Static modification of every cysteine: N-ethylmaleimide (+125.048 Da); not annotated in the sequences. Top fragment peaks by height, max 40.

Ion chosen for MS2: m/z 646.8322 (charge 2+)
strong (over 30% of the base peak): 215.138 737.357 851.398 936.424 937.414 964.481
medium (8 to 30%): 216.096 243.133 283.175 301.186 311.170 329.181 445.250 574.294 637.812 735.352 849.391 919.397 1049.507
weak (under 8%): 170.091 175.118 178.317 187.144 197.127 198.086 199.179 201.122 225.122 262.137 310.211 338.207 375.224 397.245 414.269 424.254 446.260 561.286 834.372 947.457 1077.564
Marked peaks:
175.118: y1 +R
445.250: y4 +GNV
574.294: y5 +E
737.357: y6 +Y
851.398: y7 +N
964.481: y8 +I
1077.564: y9 +L
216.096: b3 +GGT
329.181: b4 +L
834.372: y7-NH3
947.457: y8-NH3
198.086: b3-H2O
311.170: b4-H2O
424.254: b5-H2O
301.186: a4
187.144: internal TL-CO
197.127: internal TL-H2O
215.138: internal TL
Putative peptide: GGTLINYEGNVR [99%]
Formula: C55H89N17O19
Calculated monoisotopic mass: 1291.6521 Da
Precursor mass error: -1.7 ppm
Cleavages seen: 7 of 11
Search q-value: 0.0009
Observed mass: 1291.650 Da
Residues whose order the peaks leave open: G1-T3, G9-V11

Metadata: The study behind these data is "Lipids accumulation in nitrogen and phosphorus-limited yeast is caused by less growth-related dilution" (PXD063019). The study covers Yarrowia lipolytica and Rhodotorula toruloides. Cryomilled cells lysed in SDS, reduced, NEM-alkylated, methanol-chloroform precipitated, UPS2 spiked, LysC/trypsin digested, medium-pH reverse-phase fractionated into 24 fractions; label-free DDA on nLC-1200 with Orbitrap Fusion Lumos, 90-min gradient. The sample: strain: IFO0880; material: cells; method: label-free data-dependent acquisition, Orbitrap Fusion Lumos. Enzyme: trypsin. Fragmentation: HCD.